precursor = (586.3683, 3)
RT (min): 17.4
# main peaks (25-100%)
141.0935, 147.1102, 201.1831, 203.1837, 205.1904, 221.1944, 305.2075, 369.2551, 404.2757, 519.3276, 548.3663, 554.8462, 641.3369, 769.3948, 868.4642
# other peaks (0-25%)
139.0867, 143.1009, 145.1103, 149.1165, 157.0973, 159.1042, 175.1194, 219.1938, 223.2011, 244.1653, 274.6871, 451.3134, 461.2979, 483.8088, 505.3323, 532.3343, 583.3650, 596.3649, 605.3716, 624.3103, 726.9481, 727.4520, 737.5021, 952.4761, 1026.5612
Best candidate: [+304.2054]-K[+304.2054]ATGAATPK[+304.2054]
Confidence: 0.99
Mods: an iTRAQ 8-plex tag on the N-terminus, an iTRAQ 8-plex tag on K1 and an iTRAQ 8-plex tag on K9
Chemical formula: C57[13C]21H137N20[15N]3O21
Calculated mass: 1756.0975 Da
Matched intensity: 27%
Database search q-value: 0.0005
Stretches of unproven order: A2-G4
Fragment assignments: y2^2+ (274.6871), tag ion (305.2075), b1^2+ (369.2551), y1 (451.3134), b4^2+ (483.8088), b5^2+ (519.3276), y2 (548.3663), b6^2+ (554.8462), b7-18^2+ (596.3649), b7^2+ (605.3716), b1 (737.5021)

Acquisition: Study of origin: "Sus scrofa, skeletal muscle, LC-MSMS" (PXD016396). The analysed material came from Sus scrofa domesticus. The sample: run type: fraction series; strain: Duroc x Landrace x Large White crossbred; material: longissimus dorsi skeletal muscle; multiplexed diets: control (1.31% lysine), lysine deficiency (0.83% lysine), lysine rescue, pooled reference; fraction: 14. Digestion enzyme: trypsin. Acquisition details: instrument Orbitrap Fusion, fragmentation HCD.